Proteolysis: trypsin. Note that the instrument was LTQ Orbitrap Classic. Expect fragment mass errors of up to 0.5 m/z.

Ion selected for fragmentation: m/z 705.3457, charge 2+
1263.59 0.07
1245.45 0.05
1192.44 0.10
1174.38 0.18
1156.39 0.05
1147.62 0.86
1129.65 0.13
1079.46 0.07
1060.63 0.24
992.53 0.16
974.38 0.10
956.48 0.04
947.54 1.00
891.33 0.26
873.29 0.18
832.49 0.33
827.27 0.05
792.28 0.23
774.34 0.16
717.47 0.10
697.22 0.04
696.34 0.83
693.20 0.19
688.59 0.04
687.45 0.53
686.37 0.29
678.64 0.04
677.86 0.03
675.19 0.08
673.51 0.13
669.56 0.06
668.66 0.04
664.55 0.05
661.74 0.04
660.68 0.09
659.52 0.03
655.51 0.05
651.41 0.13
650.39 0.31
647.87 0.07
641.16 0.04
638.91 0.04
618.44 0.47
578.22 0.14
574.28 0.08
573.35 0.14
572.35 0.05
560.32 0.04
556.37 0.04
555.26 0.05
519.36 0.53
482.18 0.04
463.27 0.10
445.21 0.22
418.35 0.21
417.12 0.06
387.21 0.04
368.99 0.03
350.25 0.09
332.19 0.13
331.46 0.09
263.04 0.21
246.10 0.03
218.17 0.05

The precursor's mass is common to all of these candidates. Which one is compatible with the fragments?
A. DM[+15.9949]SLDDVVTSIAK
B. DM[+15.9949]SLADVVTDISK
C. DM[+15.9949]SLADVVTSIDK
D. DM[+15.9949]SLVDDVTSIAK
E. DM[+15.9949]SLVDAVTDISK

A, namely DM[+15.9949]SLDDVVTSIAK. Count of matched b and y ions: 24 for A, 10 for B, 10 for C, 19 for D and 10 for E.

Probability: 99%
Peak annotations: 218.17: y2 | 418.35: y4 | 519.36: y5 | 618.44: y6 | 717.47: y7 | 832.49: y8 | 947.54: y9 | 1060.63: y10 | 1147.62: y11 | 647.87: y12^2 | 263.04: b2 | 463.27: b4 | 578.22: b5 | 693.20: b6 | 792.28: b7 | 891.33: b8 | 992.53: b9 | 1079.46: b10 | 1192.44: b11 | 1263.59: b12 | 1129.65: y11-H2O | 638.91: y12-H2O^2 | 246.10: b2-NH3 | 332.19: b3-H2O | 445.21: b4-H2O | 560.32: b5-H2O | 675.19: b6-H2O | 774.34: b7-H2O | 873.29: b8-H2O | 974.38: b9-H2O | 350.25: b3 or y7-H2O^2 | 696.34: parent-H2O^2